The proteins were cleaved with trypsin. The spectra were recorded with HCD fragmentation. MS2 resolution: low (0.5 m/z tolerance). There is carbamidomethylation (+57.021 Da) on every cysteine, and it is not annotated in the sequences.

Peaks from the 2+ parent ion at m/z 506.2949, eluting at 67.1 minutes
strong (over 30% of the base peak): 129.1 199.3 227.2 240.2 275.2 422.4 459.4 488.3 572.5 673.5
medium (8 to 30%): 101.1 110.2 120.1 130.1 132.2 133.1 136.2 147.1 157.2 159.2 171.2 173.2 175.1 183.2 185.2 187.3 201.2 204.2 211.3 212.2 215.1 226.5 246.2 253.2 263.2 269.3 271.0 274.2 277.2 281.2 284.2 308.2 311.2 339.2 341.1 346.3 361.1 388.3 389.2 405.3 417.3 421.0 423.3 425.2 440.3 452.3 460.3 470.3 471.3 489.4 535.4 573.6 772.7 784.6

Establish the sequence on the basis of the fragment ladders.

The precursor is at m/z 506.2949, its charge is 2+, and its neutral mass is 1010.575 Da.

y series, reading in from the C-terminus, initial value water plus a proton (19.018):
y1 147.1: +128.1 = K/Q
y2 204.2: +57.1 = G
y3 275.2: +71.0 = A
y4 388.3: +113.1 = L/I
y5 459.4: +71.1 = A
y6 572.5: +113.1 = L/I
y7 673.5: +101.0 = T
y8 772.7: +99.2 = V
From the end of the y ladder to the whole peptide (MH+): 238.9 = a gap, left open

b ladder as read from the N-terminus, with a proton (1.007) as the base:
b? 240.2: +239.2 = a gap, left open
b? 339.2: +99.0 = V
b? 440.3: +101.1 = T

That gives <gap 239.2>VTLALAG(K/Q); these steps do not settle the rest. L is written for L/I.

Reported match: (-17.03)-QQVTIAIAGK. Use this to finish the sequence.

(-17.03)-QQ weighs 239.091, for the gap of 239.2.
The peptide's calculated mass is 1010.576 Da.

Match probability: 0.99
Labelled peaks:
ion	m/z
y1-H2O	129.1
y1	147.1
y2	204.2
a2	212.2
b2	240.2
y3	275.2
a3	311.2
b3	339.2
y4	388.3
b4-H2O	422.4
b4	440.3
y5	459.4
y5 iso1	460.3
b5-H2O	535.4
y6	572.5
y6 iso1	573.6
y7	673.5
y8	772.7